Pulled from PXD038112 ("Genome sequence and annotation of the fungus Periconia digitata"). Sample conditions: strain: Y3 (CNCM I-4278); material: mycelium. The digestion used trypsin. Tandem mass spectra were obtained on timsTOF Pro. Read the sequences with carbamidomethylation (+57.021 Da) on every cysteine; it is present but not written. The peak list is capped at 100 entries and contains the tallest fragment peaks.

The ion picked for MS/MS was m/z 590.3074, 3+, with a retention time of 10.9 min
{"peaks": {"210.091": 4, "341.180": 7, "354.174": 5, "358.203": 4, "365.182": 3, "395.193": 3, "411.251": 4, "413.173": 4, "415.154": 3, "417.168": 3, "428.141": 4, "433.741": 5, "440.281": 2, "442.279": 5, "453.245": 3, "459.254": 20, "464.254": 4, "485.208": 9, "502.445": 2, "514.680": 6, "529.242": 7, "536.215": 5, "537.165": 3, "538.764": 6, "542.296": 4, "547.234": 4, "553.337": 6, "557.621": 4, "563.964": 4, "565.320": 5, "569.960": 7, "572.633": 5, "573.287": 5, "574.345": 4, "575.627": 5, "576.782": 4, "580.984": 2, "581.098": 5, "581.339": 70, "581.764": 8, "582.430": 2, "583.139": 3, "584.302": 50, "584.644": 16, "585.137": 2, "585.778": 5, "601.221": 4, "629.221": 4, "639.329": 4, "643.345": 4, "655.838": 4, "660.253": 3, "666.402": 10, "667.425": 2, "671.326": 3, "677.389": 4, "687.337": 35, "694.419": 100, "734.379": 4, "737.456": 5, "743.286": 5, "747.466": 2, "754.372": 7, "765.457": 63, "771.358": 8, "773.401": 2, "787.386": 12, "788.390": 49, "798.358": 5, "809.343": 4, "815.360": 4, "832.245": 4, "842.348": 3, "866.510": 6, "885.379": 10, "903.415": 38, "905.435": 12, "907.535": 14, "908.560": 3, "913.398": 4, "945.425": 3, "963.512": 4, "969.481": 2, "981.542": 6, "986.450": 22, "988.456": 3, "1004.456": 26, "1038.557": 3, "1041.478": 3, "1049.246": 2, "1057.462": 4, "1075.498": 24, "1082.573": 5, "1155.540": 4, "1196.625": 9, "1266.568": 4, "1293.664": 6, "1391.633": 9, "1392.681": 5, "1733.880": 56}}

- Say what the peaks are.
  m/z 358.203: y3
m/z 459.254: y4
m/z 687.337: y6
m/z 788.390: y7
m/z 903.415: y8
m/z 1004.456: y9
m/z 1075.498: y10
m/z 581.339: b6
m/z 694.419: b7
m/z 765.457: b8
m/z 866.510: b9
m/z 981.542: b10
m/z 1082.573: b11
m/z 1196.625: b12
m/z 655.838: b13^2+
m/z 341.180: y3-17
m/z 771.358: y7-17
m/z 986.450: y9-18
m/z 529.242: y10-18^2+
m/z 671.326: y13-17^2+
m/z 464.254: b5-18
m/z 677.389: b7-17
m/z 747.466: b8-18
m/z 963.512: b10-18
m/z 1293.664: b13-17
m/z 754.372: b15-18^2+
m/z 584.302: precursor-18^3+
m/z 584.644: precursor-17^3+
m/z 354.174: PNAA internal
m/z 453.245: PNAAV internal

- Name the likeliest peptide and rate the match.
  1. KPNAAVLATDTNNTNPK (near certain)

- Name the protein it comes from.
  Tricalbin (PDIGIT_LOCUS7504, A0A9W4XJP3), residues 75 to 91.